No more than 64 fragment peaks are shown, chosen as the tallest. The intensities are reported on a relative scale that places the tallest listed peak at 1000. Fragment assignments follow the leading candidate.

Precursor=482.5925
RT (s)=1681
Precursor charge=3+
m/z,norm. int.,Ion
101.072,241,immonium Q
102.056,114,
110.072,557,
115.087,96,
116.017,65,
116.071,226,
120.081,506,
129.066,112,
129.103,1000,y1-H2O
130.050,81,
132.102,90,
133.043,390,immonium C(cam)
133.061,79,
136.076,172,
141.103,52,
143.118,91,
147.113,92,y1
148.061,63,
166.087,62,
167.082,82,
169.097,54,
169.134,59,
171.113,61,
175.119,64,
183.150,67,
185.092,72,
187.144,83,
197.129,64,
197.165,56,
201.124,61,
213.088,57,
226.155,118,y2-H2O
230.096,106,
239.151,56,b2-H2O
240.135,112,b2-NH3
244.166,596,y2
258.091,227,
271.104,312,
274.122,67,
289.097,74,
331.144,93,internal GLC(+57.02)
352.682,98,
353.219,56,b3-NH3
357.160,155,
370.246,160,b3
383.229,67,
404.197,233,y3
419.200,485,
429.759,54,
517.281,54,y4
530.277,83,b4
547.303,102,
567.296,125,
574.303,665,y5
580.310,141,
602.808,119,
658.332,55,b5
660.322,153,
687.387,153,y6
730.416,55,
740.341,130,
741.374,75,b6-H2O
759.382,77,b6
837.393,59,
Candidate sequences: {"KQIC(+57.02)QTIGLC(+57.02)PK": 0.99}
Modified residues: carbamidomethylation on C4 and carbamidomethylation on C10 | Formula: C61H108N18O18S2 | Monoisotopic mass: 1444.7530 Da | Error: +1.8 ppm | Bond coverage: 9 of 11 | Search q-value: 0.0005 | Residues whose order the peaks leave open: K1-I3

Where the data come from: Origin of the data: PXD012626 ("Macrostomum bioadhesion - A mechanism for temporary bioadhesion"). The sample analysed here came from Macrostomum lignano. Sample details: strain: DV1; material: tail tissue; extract: deglycosylated. Enzymatic digestion was performed using Lys-N. Data were collected with HCD fragmentation on Q Exactive.